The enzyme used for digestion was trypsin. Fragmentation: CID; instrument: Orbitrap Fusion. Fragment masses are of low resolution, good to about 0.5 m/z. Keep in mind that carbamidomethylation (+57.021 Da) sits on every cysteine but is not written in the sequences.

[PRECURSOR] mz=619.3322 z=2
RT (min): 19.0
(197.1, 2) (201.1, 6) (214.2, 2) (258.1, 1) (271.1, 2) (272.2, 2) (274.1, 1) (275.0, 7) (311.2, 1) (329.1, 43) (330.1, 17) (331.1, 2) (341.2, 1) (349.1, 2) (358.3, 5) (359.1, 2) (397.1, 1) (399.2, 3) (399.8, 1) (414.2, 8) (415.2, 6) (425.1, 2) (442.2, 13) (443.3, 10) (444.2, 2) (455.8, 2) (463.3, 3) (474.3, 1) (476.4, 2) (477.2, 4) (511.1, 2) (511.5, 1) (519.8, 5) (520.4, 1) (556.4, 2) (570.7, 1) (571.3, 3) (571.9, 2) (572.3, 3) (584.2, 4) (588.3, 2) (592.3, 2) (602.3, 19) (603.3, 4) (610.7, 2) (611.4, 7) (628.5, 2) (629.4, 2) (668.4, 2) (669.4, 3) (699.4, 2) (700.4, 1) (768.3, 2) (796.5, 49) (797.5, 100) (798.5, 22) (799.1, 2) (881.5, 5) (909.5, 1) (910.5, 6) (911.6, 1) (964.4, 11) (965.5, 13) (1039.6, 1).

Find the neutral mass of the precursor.
Mass (neutral) 1236.650 Da, computed as (m/z − 1.00728) × 2.

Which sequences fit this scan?
#1 AEQIPAGGRPGGK, confident, 99%

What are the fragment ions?
ion	m/z
b2+	201.1
b3+	329.1
y4+	358.3
a4+	414.2
b4+	442.2
y6+	571.3
y7-NH3+	611.4
y9+	796.5

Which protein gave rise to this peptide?
Uncharacterized protein (AB1Y20_017495, A0AB34JNG4), residues 33 to 45.

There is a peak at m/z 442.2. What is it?
The annotation at m/z 442.2 is b4+, which stands for the first 4 residues (AEQI), charge 1+.

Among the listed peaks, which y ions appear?
y4, y6 and y9.